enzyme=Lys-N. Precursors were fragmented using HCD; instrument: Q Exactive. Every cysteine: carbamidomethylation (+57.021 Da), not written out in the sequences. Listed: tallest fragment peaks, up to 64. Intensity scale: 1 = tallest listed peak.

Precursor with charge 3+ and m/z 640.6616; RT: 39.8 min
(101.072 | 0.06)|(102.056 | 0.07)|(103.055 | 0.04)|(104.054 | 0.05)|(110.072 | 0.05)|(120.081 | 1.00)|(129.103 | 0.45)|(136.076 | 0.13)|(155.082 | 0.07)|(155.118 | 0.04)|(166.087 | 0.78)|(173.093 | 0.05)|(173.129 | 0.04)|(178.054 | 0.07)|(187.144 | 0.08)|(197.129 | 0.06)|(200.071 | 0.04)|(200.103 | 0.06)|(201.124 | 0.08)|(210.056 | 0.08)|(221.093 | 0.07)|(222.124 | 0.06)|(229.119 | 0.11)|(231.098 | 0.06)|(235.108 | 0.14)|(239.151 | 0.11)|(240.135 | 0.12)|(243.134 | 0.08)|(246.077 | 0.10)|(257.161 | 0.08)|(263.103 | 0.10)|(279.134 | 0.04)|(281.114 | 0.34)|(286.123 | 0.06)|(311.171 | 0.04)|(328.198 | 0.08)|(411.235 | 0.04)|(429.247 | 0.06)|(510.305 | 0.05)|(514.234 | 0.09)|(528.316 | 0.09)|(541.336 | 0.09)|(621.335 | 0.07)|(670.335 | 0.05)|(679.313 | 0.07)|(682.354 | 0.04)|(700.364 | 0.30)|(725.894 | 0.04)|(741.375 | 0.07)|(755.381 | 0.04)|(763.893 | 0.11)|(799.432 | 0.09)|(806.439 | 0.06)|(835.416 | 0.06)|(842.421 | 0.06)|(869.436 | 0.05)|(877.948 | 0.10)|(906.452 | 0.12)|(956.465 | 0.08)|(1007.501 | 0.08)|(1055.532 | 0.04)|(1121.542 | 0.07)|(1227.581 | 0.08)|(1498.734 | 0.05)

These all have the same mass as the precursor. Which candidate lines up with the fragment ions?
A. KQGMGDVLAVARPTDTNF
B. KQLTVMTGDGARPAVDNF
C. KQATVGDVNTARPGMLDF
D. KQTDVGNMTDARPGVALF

Result: C, KQATVGDVNTARPGMLDF.

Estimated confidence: very high
Peak identities: 166.087 y1; 281.114 y2; 679.313 y6; 835.416 y7; 906.452 y8; 1007.501 y9; 1121.542 y10; 257.161 b2; 328.198 b3; 429.247 b4; 528.316 b5; 700.364 b7; 799.432 b8; 621.335 b12(2+); 763.893 b15(2+); 877.948 b17(2+); 263.103 y2-18; 239.151 b2-18; 240.135 b2-17; 311.171 b3-17; 411.235 b4-18; 510.305 b5-18; 682.354 b7-18; 755.381 b15-17(2+); 869.436 b17-17(2+); 155.082 int. PG; 173.093 int. AT; 173.129 int. TV-28; 200.103 int. QA; 201.124 int. TV; 229.119 int. LD; 286.123 int. PGM; 514.234 int. PGMLD; 101.072 Imm-Q; 104.054 Imm-M; 120.081 Imm-F